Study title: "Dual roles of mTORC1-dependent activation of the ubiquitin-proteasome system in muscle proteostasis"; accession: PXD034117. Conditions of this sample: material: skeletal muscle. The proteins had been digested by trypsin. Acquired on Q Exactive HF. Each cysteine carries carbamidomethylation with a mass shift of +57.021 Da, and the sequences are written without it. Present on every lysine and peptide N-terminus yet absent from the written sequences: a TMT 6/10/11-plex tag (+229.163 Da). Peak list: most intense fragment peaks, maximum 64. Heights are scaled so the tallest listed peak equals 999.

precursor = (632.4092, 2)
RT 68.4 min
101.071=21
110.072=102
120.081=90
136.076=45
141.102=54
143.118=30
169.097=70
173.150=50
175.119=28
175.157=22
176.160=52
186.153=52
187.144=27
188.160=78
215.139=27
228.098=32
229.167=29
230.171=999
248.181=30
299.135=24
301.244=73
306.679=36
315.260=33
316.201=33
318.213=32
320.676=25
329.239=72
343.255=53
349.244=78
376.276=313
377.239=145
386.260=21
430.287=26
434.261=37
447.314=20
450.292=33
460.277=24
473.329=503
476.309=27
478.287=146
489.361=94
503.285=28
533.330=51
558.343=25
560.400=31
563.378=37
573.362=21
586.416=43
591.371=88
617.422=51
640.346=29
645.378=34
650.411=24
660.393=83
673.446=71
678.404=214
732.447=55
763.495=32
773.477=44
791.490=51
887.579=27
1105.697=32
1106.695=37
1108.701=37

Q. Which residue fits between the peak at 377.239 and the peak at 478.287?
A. Difference 101.048, in line with threonine (T) (residue mass 101.048).

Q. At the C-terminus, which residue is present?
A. Lysine, symbol K.

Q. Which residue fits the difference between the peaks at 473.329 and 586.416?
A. The separation is 113.087, consistent with leucine or isoleucine (L/I) at residue mass 113.084.

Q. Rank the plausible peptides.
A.
1. FTISLPK - confident, 99%

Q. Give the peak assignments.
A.
376.276 y1
473.329 y2
586.416 y3
673.446 y4
887.579 y6
377.239 b1
478.287 b2
591.371 b3
678.404 b4
791.490 b5
460.277 b2-H2O
573.362 b3-H2O
660.393 b4-H2O
773.477 b5-H2O
349.244 a1
450.292 a2
563.378 a3
650.411 a4
763.495 a5
187.144 int TI-CO
215.139 int TI
120.081 F immonium
230.171 whole tag

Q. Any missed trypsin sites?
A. No missed cleavages.

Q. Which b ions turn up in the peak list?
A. b1, b2, b3, b4 and b5.